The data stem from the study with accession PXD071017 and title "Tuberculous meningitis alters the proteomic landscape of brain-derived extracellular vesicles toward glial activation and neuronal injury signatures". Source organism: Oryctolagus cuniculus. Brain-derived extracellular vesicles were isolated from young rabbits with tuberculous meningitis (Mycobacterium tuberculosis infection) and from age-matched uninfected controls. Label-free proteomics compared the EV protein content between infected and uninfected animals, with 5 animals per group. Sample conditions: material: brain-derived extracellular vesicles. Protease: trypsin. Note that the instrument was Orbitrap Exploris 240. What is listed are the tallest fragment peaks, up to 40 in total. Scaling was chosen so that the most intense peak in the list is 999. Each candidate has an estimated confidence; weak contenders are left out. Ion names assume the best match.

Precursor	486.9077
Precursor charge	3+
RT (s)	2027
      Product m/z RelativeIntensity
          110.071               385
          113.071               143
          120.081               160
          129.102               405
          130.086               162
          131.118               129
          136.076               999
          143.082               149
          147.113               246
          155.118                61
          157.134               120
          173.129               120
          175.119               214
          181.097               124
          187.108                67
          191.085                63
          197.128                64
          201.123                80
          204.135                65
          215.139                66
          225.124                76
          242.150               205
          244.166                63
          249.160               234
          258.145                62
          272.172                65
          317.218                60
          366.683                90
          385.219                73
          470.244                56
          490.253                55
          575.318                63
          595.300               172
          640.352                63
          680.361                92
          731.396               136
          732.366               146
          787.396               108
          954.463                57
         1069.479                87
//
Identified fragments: y(1)-H2O at 129.102, y(1)-NH3 at 130.086, Imm-Y at 136.076, y(1) at 147.113, y(2)-NH3 at 201.123, a(2) at 249.160, y(5) at 575.318, y(8) at 954.463, y(9) at 1069.479
Call: LYIDSYEKDNAK
Probability correct: 0.90
Modifications: none
Formula: C65H99N15O23
Calculated monoisotopic mass: 1457.7038 Da
Error: -1.7 ppm
Explained intensity: 40%
Protein match: Phosphoglucomutase-1 (PGM1, P00949)
Order not fixed by the main ion series: L1-I3, S5-E7, K8-A11